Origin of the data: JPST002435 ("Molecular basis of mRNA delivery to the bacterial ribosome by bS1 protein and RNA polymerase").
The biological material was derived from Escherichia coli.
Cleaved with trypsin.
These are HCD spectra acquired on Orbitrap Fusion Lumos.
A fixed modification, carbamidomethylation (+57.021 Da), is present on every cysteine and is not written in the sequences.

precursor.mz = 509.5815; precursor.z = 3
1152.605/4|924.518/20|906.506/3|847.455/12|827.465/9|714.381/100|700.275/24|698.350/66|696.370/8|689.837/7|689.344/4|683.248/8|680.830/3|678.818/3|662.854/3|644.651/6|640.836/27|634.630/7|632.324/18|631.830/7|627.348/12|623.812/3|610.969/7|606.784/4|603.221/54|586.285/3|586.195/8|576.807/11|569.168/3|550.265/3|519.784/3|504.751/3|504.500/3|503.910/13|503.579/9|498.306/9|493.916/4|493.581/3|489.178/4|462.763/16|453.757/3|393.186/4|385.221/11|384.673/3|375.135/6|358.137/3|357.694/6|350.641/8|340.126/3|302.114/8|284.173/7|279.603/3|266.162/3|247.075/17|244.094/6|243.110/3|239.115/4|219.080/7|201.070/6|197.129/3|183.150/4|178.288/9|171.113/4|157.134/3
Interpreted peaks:
y6: 714.381
y12^2: 698.350
b5: 603.221
y11^2: 640.836
b6: 700.275
y8: 924.518
y11-NH3^2: 632.324
b2: 247.075
y8^2: 462.763
prec-NH3^3: 503.910
y5: 627.348
y10^2: 576.807
y3: 385.221
y4: 498.306
prec-H2O^3: 503.579
y7: 827.465
b6-NH3: 683.248
b5-NH3: 586.195
y6-H2O: 696.370
y11-H2O^2: 631.830
y2: 284.173
y12-NH3^2: 689.837
a2: 219.080
b3: 375.135
internal DQ: 244.094
y6^2: 357.694
y12-H2O^2: 689.344
internal TH: 239.115
y10: 1152.605
b4: 489.178
internal QN: 243.110
internal DQN: 358.137
y9^2: 519.784
y8-H2O: 906.506
y8-H2O^2: 453.757
y2-H2O: 266.162
Putative peptide: MDQNNPLSEITHK
Posterior probability: 0.99
Mods: none
Elemental formula: C63H103N19O23S
Calculated mass: 1525.7195 Da
Error: +2.1 ppm
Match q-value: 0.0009
Species: Escherichia coli